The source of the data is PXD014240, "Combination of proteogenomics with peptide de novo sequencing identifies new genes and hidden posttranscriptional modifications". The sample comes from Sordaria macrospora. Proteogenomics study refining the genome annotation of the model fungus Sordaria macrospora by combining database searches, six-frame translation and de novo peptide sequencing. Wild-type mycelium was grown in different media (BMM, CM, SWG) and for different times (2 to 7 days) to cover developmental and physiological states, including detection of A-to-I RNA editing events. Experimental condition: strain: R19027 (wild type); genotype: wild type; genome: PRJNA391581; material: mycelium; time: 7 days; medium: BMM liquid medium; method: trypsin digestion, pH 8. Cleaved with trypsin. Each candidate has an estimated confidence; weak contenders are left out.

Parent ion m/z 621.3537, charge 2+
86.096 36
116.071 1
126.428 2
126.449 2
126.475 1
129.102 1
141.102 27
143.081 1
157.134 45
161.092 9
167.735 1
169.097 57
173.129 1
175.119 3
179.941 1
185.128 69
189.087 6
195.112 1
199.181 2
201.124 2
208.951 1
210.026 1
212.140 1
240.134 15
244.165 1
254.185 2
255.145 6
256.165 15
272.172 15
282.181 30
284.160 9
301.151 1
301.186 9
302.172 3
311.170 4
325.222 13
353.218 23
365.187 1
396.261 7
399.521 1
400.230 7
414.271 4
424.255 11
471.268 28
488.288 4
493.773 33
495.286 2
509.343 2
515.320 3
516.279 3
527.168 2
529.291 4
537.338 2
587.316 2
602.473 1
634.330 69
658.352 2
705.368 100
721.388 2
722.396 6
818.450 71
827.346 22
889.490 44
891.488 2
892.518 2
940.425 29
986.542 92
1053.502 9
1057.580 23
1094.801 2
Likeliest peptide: AIAPALAYAQPR (confidence 99%)
Modified residues: none
Chemical formula: C57H92N16O15
Monoisotopic mass: 1240.6928 Da
Precursor mass error: +0.0 ppm
Share of listed intensity explained: 85%
Cleavages seen: 10 of 11
Source protein: Uncharacterized protein (SMACR_08016, A0A8S8ZWG8)
Protein's organism: Sordaria macrospora
Residues whose order the peaks leave open: A1-I2
Peaks accounted for:
mz,ion
175.119,y(1)
272.172,y(2)
400.230,y(3)
471.268,y(4)
634.330,y(5)
705.368,y(6)
818.450,y(7)
889.490,y(8)
986.542,y(9)
493.773,y(9)²⁺
1057.580,y(10)
529.291,y(10)²⁺
185.128,b(2)
256.165,b(3)
353.218,b(4)
424.255,b(5)
537.338,b(6)
255.145,y(2)-NH3
157.134,a(2)
325.222,a(4)
396.261,a(5)
509.343,a(6)
141.102,AP-CO internal
169.097,AP internal
240.134,APA internal
282.181,IAP internal
516.279,PALAY internal
587.316,PALAYA internal
86.096,L/I immonium